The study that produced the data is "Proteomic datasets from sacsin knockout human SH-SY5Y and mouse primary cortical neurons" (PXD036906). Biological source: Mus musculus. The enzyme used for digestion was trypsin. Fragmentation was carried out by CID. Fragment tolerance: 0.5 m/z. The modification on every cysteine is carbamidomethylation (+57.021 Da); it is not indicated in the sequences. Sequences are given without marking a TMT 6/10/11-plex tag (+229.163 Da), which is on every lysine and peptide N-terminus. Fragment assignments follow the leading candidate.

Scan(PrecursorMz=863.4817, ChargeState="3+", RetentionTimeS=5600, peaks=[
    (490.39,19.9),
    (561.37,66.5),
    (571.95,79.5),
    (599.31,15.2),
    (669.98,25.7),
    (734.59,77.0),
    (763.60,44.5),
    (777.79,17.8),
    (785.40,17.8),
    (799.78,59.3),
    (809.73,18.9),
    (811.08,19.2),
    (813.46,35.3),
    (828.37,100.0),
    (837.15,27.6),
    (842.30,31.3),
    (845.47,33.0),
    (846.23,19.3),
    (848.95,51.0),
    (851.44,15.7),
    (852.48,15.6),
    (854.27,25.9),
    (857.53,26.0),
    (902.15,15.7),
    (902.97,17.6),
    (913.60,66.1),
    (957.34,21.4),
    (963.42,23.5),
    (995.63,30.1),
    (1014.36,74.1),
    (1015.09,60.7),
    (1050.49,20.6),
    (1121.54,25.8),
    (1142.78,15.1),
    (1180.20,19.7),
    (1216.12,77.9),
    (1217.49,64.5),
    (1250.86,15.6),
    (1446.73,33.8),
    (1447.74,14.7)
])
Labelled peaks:
- 490.39: y3
- 561.37: y4
- 963.42: y8
- 1121.54: y10
- 1446.73: y13
- 902.97: y14 2+
- 995.63: y15 2+
- 599.31: b5
- 785.40: b6
- 1142.78: b7
- 571.95: b7 2+
- 669.98: b9 2+
- 734.59: b10 2+
- 777.79: b11 2+
- 813.46: b12 2+
- 848.95: b13 2+
- 913.60: b14 2+
- 957.34: b15 2+
- 1014.36: b16 2+
- 1050.49: b17 2+
- 763.60: y19 3+ or y6
- 857.53: precursor-H2O 3+
- 1447.74: y13 isotope
What it could be:
  AGGALWKPVESAAESDAGGK 99%
Modifications: only the fixed ones; Error: +0.7 ppm; Bond coverage: 12 of 19; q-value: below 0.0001; Protein match: Solute carrier family 38 member 10 (Slc38a10, Q5I012); Protein positions: 626-645; Organism: Mus musculus; Precursor neutral mass: 2587.423 Da